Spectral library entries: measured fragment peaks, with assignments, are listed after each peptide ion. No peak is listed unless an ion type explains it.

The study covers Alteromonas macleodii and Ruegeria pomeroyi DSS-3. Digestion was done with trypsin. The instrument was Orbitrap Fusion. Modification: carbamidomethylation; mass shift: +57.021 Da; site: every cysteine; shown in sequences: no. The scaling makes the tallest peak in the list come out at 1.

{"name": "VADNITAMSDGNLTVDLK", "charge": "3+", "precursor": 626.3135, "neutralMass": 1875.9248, "ms2": [[171.112,0.23,"b2"],[173.092,0.13,"int TA"],[173.128,0.21,"int TV-CO"],[187.144,0.24,"int IT-CO"],[197.128,0.16,"int IT-H2O"],[201.123,0.40,"int TV"],[203.065,0.12,"int SD"],[215.138,0.41,"int IT"],[230.077,0.24,"int DN"],[260.197,0.77,"y2"],[301.114,0.12,"int ADN"],[316.149,0.19,"int TVD"],[375.221,0.47,"y3"],[386.201,0.16,"int GNLT"],[400.183,0.37,"b4"],[474.291,0.39,"y4"],[496.238,0.13,"b5-NH3"],[575.344,1.00,"y5"],[667.341,0.15,"b7-H2O"],[668.325,0.38,"b7-NH3"],[685.352,0.20,"b7"],[688.415,0.22,"y6"],[859.481,0.17,"y8"],[974.529,0.16,"y9"],[1061.541,0.43,"y10"]]}
Estimated confidence: confident, 99%

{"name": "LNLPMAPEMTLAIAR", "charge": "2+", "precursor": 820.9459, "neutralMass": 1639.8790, "ms2": [[175.119,0.08,"y1"],[183.148,0.04,"int LP-CO"],[200.139,0.10,"a2"],[201.105,0.22,"int PM-CO"],[211.107,0.13,"b2-NH3"],[211.142,0.05,"int LP"],[227.102,0.08,"int PE"],[228.134,0.90,"b2"],[229.100,0.36,"int PM"],[246.156,0.06,"y2"],[300.137,0.36,"int PMA"],[341.218,0.10,"b3"],[413.221,0.06,"int LPMA"],[430.275,0.04,"y4"],[501.275,0.09,"y9^2"],[536.794,0.06,"y10^2"],[640.346,0.04,"b6"],[644.407,0.07,"y6"],[650.839,0.07,"y12^2"],[651.340,0.07,"y12^2 13C"],[775.446,0.12,"y7"],[904.489,0.06,"y8"],[1001.543,1.00,"y9"],[1072.581,0.30,"y10"],[1203.620,0.15,"y11"],[1300.673,0.73,"y12"]]}
Estimated confidence: confident, 99%